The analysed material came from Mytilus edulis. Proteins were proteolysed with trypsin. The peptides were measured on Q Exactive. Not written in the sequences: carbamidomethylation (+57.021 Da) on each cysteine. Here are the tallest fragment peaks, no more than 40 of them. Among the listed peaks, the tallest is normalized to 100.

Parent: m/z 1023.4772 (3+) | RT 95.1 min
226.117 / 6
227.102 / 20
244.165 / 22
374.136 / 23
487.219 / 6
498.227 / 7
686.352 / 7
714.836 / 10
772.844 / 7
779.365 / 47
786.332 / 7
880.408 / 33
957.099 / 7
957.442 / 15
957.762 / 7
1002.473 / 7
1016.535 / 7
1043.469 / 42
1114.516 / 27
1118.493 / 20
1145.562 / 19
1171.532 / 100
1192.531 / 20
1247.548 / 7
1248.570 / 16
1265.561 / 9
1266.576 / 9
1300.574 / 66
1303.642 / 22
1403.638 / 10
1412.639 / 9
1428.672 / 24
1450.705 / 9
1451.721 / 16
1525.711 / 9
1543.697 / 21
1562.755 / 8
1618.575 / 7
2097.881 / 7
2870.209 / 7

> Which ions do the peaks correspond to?
1171.532: y10
1300.574: y11
779.365: y6
1043.469: y8
880.408: y7
1114.516: y9
1428.672: y12
374.136: internal PEM(ox)
1543.697: y13
1118.493: b10
227.102: internal PE
1248.570: y21^2
957.442: y24^3 iso1
714.836: y12^2
1525.711: b13
1412.639: b12
1265.561: b11
957.099: y24^3
686.352: b6
1247.548: b11-H2O
487.219: internal PEM(ox)L

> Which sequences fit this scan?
{"KAPEM(ox)LSTEDFFLDKEGAYTPEQSYR": "firm, 99%"}